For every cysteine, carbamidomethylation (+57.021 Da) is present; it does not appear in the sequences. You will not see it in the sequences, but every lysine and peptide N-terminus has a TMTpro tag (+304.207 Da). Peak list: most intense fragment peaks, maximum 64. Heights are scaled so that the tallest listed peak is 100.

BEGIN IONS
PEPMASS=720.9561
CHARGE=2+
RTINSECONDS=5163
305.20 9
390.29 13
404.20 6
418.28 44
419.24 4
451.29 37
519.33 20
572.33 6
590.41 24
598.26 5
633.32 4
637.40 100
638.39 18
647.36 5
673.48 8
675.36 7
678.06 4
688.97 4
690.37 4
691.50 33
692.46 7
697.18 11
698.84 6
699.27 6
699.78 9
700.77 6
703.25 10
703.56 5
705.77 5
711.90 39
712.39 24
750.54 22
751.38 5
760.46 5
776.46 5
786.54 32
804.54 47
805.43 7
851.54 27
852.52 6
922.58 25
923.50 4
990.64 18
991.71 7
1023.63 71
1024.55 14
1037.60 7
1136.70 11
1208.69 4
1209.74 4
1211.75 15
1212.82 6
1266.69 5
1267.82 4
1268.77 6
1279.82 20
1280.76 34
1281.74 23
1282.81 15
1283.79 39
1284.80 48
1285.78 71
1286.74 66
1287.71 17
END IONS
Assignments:
637.40  y2
1023.63  y6
804.54  b5
418.28  b1
711.90  parent-H2O²⁺
451.29  y1
691.50  b4
786.54  b5-H2O
851.54  y4
922.58  y5
590.41  b3
750.54  y3
519.33  b2
990.64  b6
638.39  y2 M+1
1024.55  y6 M+1
390.29  a1
673.48  b4-H2O
991.71  b6 M+1
692.46  b4 M+1
805.43  b5 M+1
852.52  y4 M+1
572.33  b3-H2O
751.38  y3 M+1
923.50  y5 M+1
419.24  b1 M+1
Potential peptides:
1. LTATIWK	firm, 99%
Modified residues: only the fixed ones
Chemical formula: C56[13C]14H115N11[15N]4O16
Theoretical neutral mass: 1439.8997 Da
Explained intensity: 54%
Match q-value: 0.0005
Protein: NF-kappa-B-repressing factor (NKRF, O15226)
Organism: Homo sapiens
Order not fixed by the main ion series: none

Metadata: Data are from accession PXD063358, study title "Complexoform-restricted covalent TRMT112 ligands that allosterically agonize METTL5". The material is from Homo sapiens. Chemical proteomic (activity-based protein profiling) study of bicyclopyrrolidine acrylamide stereoprobes to find proteins they engage stereoselectively in human cancer cells, leading to a TRMT112 ligand that acts only in the METTL5 complex. These runs are fractions of one TMT multiplex from protein-directed ABPP in Ramos cells pretreated with non-alkyne competitors or DMSO and then with stereomatched alkyne probes. Sample conditions: strain: Ramos; material: cells; extract: streptavidin enrichment of probe-labelled proteins (protein-directed ABPP); method: TMT multiplex, MS3, Orbitrap; multiplexed conditions: DMSO or competitors FWG-1A, FWG-1B, FWG-2A, FWG-2B (50 µM, 3 h) followed by alkyne probes FWG-3A, FWG-3B, FWG-4A, FWG-4B (10 µM, 1 h); fraction: 01. The digesting enzyme was trypsin. The peptide ions were fragmented by CID. Expect fragment mass errors of up to 0.5 m/z.